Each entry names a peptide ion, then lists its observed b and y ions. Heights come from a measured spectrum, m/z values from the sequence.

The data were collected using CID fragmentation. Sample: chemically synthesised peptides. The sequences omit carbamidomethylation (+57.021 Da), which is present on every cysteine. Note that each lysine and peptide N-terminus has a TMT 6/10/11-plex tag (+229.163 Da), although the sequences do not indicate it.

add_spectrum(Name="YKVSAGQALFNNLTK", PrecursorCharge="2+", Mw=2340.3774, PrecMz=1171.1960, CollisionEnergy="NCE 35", ms2=[(1149.683, 1000, "y8"), (1492.832, 840, "y12"), (750.491, 550, "b2"), (965.562, 550, "y6"), (975.083, 470, "y14(2+)"), (1376.830, 450, "b9"), (1263.746, 430, "b8"), (1334.763, 420, "y10"), (1591.901, 410, "y13"), (818.493, 400, "y5"), (1078.646, 360, "y7"), (849.560, 320, "b3"), (1007.629, 320, "b5"), (1405.800, 310, "y11"), (1064.651, 300, "b6"), (1192.709, 290, "b7"), (477.323, 270, "y2"), (1523.899, 270, "b10"), (704.450, 250, "y4"), (1751.984, 240, "b12"), (933.038, 230, "b13(2+)"), (936.592, 230, "b4"), (1637.942, 230, "b11"), (1966.116, 230, "b14"), (1865.068, 220, "b13"), (876.496, 210, "b12(2+)"), (376.276, 200, "y1"), (983.562, 200, "b14(2+)"), (590.407, 170, "y3"), (632.377, 150, "b8(2+)"), (819.474, 130, "b11(2+)"), (1949.158, 120, "y14"), (1277.741, 100, "y9"), (796.454, 90, "y13(2+)"), (393.234, 30, "b1"), (596.858, 30, "b7(2+)"), (688.919, 30, "b9(2+)"), (762.453, 30, "b10(2+)"), (746.920, 20, "y12(2+)"), (539.827, 10, "y7(2+)"), (667.885, 10, "y10(2+)")])

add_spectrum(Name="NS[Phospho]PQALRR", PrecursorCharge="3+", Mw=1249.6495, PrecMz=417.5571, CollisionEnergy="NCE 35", ms2=[(370.730, 1000, "y6(2+)"), (511.211, 80, "b2"), (175.119, 50, "y1"), (344.213, 50, "b1"), (538.776, 40, "b7(2+)"), (258.174, 30, "y4(2+)"), (515.341, 20, "y4"), (322.204, 10, "y5(2+)")])

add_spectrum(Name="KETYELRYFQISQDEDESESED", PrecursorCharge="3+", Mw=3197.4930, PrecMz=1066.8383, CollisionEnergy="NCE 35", ms2=[(965.546, 1000, "b11(2+)"), (909.004, 800, "b10(2+)"), (1130.604, 670, "b14(2+)"), (1252.639, 580, "b16(2+)"), (1317.160, 430, "b17(2+)"), (1425.198, 350, "b19(2+)"), (1009.062, 320, "b12(2+)"), (1195.126, 280, "b15(2+)"), (844.974, 250, "b9(2+)"), (1360.676, 140, "b18(2+)"), (689.908, 90, "b7(2+)"), (1269.424, 90, "y11"), (1073.091, 80, "b13(2+)"), (555.316, 70, "b5(2+)"), (771.440, 70, "b8(2+)"), (1468.714, 70, "b20(2+)"), (1109.624, 60, "b5"), (939.306, 50, "y8"), (716.471, 30, "b2"), (358.739, 20, "b2(2+)"), (587.428, 20, "b1"), (611.858, 20, "b6(2+)"), (695.237, 20, "y6"), (810.264, 20, "y7"), (817.518, 20, "b3"), (980.582, 20, "b4"), (988.903, 20, "y16(2+)"), (1182.392, 20, "y10"), (1382.508, 20, "y12"), (490.794, 10, "b4(2+)"), (566.194, 10, "y5"), (1222.708, 10, "b6"), (1510.566, 10, "y13")])